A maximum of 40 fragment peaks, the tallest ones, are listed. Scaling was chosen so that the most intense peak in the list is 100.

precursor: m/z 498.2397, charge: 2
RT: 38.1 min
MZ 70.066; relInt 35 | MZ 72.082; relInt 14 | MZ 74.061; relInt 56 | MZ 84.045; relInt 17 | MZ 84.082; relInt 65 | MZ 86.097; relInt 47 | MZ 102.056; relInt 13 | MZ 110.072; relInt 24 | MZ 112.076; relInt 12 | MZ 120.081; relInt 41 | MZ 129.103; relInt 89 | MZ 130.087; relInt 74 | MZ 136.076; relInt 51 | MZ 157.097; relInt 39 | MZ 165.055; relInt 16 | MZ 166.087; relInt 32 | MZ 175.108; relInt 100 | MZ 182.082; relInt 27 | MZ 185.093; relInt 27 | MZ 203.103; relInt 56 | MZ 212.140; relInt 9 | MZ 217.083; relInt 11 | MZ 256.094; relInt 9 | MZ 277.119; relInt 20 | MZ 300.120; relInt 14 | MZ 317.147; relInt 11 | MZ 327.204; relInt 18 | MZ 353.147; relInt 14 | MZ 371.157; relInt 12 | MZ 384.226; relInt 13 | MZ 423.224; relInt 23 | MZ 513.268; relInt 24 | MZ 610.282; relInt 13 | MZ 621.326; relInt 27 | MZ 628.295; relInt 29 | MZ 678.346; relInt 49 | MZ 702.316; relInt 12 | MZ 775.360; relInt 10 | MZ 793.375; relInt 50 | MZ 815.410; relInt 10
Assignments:
166.087,y1 +F
423.224,y3 +KE
621.326,y5 +PT
678.346,y6 +G
793.375,y7 +D
203.103,b2 +TT
277.119,y2-H2O
775.360,y7-H2O
185.093,b2-H2O
300.120,b3-H2O
74.061,a1
175.108,a2
217.083,int. TD
327.204,int. PTK
371.157,int. TDGP
384.226,int. GPTK
70.066,immonium P
84.045,immonium E-H2O
84.082,immonium K-NH3
102.056,immonium E
120.081,immonium F
Match: TTDGPTKEF - almost certain, 99%
Modifications: none
Molecular formula: C43H66N10O17
Theoretical neutral mass: 994.4607 Da
Matched intensity: 57%
From protein: Collagen alpha-1(XII) chain (COL12A1, Q99715)
Residues: 62-70
Observed mass: 994.465 Da
Order taken from the database: P5-T6, K7-E8

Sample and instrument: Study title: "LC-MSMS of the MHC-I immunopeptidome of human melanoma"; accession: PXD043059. Species: Homo sapiens. Enzyme: none (no digestion step). Instrument: orbitrap.